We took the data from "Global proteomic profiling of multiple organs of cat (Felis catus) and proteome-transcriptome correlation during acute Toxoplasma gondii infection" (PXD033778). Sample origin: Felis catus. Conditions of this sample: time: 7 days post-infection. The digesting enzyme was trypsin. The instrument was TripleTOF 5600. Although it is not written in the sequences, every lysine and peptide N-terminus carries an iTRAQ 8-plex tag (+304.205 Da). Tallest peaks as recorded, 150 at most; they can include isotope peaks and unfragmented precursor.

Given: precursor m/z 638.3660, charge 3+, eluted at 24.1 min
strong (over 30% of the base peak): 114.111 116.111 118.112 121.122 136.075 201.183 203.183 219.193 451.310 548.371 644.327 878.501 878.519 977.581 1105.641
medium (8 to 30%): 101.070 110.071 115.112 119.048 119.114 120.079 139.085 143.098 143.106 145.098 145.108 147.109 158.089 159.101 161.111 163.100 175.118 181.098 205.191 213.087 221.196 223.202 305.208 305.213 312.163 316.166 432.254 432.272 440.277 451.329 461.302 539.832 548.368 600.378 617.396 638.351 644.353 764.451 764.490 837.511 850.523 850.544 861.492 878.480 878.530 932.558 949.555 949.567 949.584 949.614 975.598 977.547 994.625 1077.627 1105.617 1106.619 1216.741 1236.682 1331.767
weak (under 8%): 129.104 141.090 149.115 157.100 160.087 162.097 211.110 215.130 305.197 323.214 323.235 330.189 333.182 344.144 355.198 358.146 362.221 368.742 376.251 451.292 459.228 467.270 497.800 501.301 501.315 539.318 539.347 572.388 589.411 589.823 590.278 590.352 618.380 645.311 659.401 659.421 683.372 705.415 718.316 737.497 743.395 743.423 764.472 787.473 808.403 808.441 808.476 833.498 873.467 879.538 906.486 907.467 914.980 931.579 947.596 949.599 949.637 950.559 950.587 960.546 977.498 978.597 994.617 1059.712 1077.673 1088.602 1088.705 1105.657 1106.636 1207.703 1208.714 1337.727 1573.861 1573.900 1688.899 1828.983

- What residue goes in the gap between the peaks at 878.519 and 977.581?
  gap=99.062; residue=valine (V); residue mass=99.068

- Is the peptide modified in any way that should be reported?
  No reportable modification.

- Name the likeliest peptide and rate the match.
  #1 RGVFNVQMEPK, probability 99%

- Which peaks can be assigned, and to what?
  548.371 → y2
617.396 → b3
764.472 → b4
878.519 → b5
977.581 → b6
1105.641 → b7
1236.682 → b8
683.372 → b9 2+
659.401 → y3-H2O
501.315 → b2-NH3
600.378 → b3-NH3
861.492 → b5-NH3
960.546 → b6-NH3
1088.602 → b7-NH3
589.411 → a3
850.523 → a5
949.584 → a6
358.146 → int(MEP)
101.070 → Q immonium
305.213 → tag ion
114.111 → reporter ion
115.112 → reporter ion
116.111 → reporter ion
118.112 → reporter ion
119.114 → reporter ion
121.122 → reporter ion
1106.636 → b7 isotope

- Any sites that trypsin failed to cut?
  1, C-terminal to R1.

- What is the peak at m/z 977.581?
  m/z 977.581 corresponds to b6, i.e. the first 6 residues (RGVFNV), charge 1+.

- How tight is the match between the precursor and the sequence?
  The error is -2.7 ppm, given a calculated m/z of 638.3677.

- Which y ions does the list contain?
  y2.